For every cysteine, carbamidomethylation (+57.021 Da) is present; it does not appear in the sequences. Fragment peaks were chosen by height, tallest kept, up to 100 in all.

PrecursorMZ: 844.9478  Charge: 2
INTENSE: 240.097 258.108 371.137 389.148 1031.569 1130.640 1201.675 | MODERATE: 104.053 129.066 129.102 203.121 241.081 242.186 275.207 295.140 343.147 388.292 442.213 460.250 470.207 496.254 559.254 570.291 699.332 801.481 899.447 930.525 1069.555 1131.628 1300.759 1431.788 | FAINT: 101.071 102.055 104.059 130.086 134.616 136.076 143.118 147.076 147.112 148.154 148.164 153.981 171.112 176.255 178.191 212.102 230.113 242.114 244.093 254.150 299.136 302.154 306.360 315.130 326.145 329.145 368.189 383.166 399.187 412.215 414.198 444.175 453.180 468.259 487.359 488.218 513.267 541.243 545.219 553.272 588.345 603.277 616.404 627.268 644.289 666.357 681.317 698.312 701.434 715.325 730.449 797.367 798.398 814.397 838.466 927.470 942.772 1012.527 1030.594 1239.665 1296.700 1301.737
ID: EQMVAVTEANEVLKK (0.99)
Molecular formula: C72H125N19O25S | Precursor error: -0.3 ppm | Matched intensity: 62% | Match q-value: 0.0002 | Observed mass: 1687.881 Da
Peaks accounted for: 147.11 -> y_1, 275.21 -> y_2, 388.29 -> y_3, 487.36 -> y_4, 616.40 -> y_5, 730.45 -> y_6, 801.48 -> y_7, 930.53 -> y_8, 1031.57 -> y_9, 1130.64 -> y_10, 1201.68 -> y_11, 1300.76 -> y_12, 1431.79 -> y_13, 258.11 -> b_2, 389.15 -> b_3, 488.22 -> b_4, 559.25 -> b_5, 129.10 -> y_1-H2O, 130.09 -> y_1-NH3, 240.10 -> b_2-H2O, 241.08 -> b_2-NH3, 371.14 -> b_3-H2O, 470.21 -> b_4-H2O, 541.24 -> b_5-H2O, 102.06 -> a_1, 230.11 -> a_2, 143.12 -> internal VA-CO, 171.11 -> internal VA, 242.19 -> internal LK, 244.09 -> internal NE, 302.15 -> internal MVA, 315.13 -> internal EAN, 414.20 -> internal ANEV, 444.18 -> internal EANE, 101.07 -> imm Q, 104.05 -> imm M

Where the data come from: The enzyme used for digestion was trypsin. The measurements were made on Orbitrap Fusion Lumos.